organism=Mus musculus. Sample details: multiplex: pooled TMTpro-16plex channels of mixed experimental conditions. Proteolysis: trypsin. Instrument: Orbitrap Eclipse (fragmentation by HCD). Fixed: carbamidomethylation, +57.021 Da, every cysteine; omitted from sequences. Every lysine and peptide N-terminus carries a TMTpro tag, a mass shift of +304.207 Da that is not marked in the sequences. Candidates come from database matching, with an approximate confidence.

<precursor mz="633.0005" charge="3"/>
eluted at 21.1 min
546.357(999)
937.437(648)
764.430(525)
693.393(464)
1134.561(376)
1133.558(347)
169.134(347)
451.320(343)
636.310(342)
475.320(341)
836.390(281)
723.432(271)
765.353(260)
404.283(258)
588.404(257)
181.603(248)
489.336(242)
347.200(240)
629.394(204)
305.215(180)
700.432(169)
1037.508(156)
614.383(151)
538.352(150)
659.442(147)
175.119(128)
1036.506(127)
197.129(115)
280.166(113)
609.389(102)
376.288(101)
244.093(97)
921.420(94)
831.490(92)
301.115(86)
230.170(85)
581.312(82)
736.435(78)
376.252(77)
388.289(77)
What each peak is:
y1 175.119
y5 636.310
y6 765.353
y7 836.390
y8 937.437
y9 1036.506
y10 1133.558
b1 404.283
b2 475.320
b3 546.357
b4 693.393
b5 764.430
b4-CH4SO 629.394
b5-CH4SO 700.432
a1 376.288
a5 736.435
PV-CO internal 169.134
PV internal 197.129
whole tag 305.215
y9 iso1 1037.508
y10 iso1 1134.561
Plausible peptides: {"VAAM(ox)APVTAEGFQER": "99%"}
Modified residues: oxidation on M4 | Chemical formula: C76[13C]7H134N20[15N]2O26S | Intensity explained: 69% | Bond coverage: 11 of 14 | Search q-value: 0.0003 | Observed mass: 1895.980 Da | Stretches of unproven order: G11-E14